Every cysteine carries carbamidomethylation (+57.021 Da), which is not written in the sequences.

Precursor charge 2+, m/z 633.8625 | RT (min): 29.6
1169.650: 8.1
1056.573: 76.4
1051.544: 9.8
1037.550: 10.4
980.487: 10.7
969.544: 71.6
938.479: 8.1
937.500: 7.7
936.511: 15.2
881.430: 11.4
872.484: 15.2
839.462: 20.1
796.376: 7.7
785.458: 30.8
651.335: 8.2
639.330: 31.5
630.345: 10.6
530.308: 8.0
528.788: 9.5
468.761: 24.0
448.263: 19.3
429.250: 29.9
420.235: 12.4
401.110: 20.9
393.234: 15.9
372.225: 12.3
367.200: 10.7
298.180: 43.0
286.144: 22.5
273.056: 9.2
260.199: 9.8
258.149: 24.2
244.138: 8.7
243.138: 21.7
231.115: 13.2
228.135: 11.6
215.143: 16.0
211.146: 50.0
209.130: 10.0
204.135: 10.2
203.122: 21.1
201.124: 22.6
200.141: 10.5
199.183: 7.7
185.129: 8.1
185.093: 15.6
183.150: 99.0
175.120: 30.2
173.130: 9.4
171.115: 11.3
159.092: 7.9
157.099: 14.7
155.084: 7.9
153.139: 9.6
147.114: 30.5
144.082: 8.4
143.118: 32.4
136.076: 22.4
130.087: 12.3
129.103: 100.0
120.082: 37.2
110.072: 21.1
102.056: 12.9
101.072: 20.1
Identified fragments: y1 = 175.120; y7 = 785.458; y7^2 = 393.234; y8 = 872.484; y9 = 969.544; y10 = 1056.573; y10^2 = 528.788; y11 = 1169.650; b2 = 211.146; b3 = 298.180; a2 = 183.150; E immonium = 102.056
Best candidate: PISPSPSAILER
Certainty: very high
Mods: none; Molecular formula: C56H95N15O18; Monoisotopic mass: 1265.6980 Da; Error: +9.9 ppm; Share of listed intensity explained: 35%; Backbone bonds with an ion: 6 of 11; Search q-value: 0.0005; From protein: Sickle tail protein homolog (KIAA1217, Q5T5P2); Order taken from the database: P6-E11

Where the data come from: Organism: Homo sapiens. The sample: material: kidney biopsy, formalin-fixed paraffin-embedded; clinical group: focal segmental glomerulosclerosis (children). Protease used: trypsin. Mass spectrometer: Q Exactive HF. Fragmentation method: HCD.